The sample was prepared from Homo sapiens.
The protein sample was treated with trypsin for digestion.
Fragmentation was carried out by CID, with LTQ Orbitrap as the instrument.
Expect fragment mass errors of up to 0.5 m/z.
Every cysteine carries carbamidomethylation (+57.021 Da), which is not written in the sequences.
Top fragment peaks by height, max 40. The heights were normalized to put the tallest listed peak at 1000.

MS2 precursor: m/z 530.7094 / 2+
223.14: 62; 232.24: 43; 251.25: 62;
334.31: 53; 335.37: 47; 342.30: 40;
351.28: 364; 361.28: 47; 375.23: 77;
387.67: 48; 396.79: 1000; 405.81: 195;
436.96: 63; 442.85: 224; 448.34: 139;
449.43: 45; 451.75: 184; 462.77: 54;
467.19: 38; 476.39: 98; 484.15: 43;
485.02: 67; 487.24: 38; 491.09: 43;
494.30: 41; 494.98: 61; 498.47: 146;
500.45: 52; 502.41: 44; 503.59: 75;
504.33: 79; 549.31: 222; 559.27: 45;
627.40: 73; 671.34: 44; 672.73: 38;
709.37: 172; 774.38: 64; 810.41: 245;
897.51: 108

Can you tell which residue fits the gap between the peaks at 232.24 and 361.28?
The match is glutamate (E): gap 129.04, residue mass 129.04.

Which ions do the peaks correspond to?
223.14 -> a2, 232.24 -> y2, 251.25 -> b2, 334.31 -> b3-H2O, 361.28 -> y3, 396.79 -> y7-H2O 2+, 405.81 -> y7 2+, 448.34 -> y4, 494.30 -> b4-H2O, 549.31 -> y5, 709.37 -> y6, 810.41 -> y7, 897.51 -> y8

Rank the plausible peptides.
YSTCTSEGR
How sure: 99%

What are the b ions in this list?
b2.

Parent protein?
Matrix metalloproteinase-9 (MMP9, P14780), residues 358 to 366.

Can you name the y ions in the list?
y2, y3, y4, y5, y6, y7 and y8.

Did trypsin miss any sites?
No, none.